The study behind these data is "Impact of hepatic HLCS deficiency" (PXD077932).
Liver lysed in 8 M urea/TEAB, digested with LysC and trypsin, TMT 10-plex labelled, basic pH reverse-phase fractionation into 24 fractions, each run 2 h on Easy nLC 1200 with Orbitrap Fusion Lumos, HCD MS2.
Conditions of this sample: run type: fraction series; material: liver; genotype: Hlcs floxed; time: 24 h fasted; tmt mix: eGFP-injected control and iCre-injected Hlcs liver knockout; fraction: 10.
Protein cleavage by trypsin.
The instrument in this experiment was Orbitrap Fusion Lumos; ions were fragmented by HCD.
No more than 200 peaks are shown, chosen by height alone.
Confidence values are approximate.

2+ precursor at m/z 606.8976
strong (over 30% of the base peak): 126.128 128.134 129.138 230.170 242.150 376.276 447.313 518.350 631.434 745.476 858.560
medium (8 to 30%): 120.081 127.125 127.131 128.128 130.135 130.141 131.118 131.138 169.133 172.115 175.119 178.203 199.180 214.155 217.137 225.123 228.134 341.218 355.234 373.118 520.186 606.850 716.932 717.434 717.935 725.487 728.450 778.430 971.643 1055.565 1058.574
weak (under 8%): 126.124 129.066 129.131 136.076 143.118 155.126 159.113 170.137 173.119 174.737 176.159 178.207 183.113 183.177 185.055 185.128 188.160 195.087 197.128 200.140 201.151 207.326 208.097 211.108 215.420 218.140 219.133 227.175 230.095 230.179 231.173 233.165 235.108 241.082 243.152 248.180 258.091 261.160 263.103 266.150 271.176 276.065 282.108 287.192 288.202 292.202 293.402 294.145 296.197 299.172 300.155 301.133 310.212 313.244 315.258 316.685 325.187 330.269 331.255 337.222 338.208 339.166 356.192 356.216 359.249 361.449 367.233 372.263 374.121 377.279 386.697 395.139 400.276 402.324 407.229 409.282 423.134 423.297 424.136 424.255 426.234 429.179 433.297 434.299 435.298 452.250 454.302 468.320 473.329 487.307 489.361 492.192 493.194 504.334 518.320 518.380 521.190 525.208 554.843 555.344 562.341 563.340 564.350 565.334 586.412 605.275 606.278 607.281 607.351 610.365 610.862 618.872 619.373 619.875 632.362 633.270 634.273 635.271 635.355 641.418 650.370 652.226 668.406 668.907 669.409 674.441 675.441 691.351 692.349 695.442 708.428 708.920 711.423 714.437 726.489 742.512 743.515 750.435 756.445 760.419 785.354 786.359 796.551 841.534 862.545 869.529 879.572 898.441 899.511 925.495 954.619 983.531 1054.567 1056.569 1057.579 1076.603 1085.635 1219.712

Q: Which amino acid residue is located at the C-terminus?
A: The residue is lysine (K).

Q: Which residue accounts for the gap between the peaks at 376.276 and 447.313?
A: Subtraction gives 71.037, which matches the residue mass of alanine (A) (71.037).

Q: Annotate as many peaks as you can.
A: tag reporter (126.12), tag reporter (126.13), tag reporter (127.13), tag reporter (127.13), tag reporter (128.13), tag reporter (128.13), tag reporter (129.13), tag reporter (129.14), tag reporter (130.14), tag reporter (130.14), tag reporter (131.14), int LA (185.13), int IL-CO (199.18), int LN-CO (200.14), a2 (214.16), b2-NH3 (225.12), int IL (227.18), int LN (228.13), intact tag (230.17), intact tag iso1 (231.17), b2 (242.15), b2 iso1 (243.15), int NLA (299.17), b3-H2O (337.22), b3-NH3 (338.21), int ILN (341.22), b3 (355.23), y1-NH3 (359.25), y1 (376.28), y1 iso1 (377.28), y2 (447.31), int ILNL (454.30), b4 (468.32), y3 (518.35), b5-H2O (564.35), b5-NH3 (565.33), y4 (631.43), b6 (695.44), y5-NH3 (728.45), y5 (745.48), y6-NH3 (841.53), y6 (858.56), y7-NH3 (954.62), y7 (971.64)

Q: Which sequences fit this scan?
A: LQILNLAAK(tmt) (0.99)

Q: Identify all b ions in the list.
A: b2, b3, b4 and b6.

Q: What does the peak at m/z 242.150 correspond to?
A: The peak at m/z 242.150 is assigned to b2, which represents the first 2 residues (LQ), charge 1+.

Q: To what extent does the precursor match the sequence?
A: Calculated m/z 606.8975 implies an error of +0.2 ppm.